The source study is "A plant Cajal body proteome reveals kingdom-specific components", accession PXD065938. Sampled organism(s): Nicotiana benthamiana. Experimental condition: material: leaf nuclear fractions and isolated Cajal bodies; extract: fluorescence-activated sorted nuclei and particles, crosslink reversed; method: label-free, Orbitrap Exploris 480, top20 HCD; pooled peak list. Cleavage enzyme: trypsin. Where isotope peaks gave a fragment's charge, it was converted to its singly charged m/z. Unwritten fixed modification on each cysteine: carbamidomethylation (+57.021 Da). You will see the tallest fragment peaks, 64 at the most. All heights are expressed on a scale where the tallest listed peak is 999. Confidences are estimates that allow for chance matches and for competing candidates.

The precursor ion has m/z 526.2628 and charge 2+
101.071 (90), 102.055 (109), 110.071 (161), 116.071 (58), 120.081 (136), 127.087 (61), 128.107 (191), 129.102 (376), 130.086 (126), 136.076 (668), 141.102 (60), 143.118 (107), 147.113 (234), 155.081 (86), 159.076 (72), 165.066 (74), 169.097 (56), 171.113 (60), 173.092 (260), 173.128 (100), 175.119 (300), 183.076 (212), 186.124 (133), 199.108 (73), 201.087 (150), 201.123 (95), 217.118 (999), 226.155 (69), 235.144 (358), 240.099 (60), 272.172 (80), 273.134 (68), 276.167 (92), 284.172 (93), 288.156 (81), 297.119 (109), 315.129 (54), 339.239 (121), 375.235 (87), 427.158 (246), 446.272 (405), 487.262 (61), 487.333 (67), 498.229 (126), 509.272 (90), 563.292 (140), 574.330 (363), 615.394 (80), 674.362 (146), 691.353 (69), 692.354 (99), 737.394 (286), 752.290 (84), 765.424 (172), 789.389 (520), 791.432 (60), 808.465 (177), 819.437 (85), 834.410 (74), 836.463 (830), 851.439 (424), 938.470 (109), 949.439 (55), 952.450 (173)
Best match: [Acetyl]-ASNYQAVTR
Confidence: likely, 80%
Runners-up: something else [long shot, 20%]
Measured neutral mass: 1050.511 Da
What each peak is: 101.071 imm Q, 136.076 imm Y, 173.092 a(2), 175.119 y(1), 183.076 b(2)-H2O, 201.087 b(2), 276.167 y(2), 297.119 b(3)-H2O, 315.129 b(3), 375.235 y(3), 446.272 y(4), 574.330 y(5), 737.394 y(6), 834.410 y(7)-NH3, 851.439 y(7), 938.470 y(8)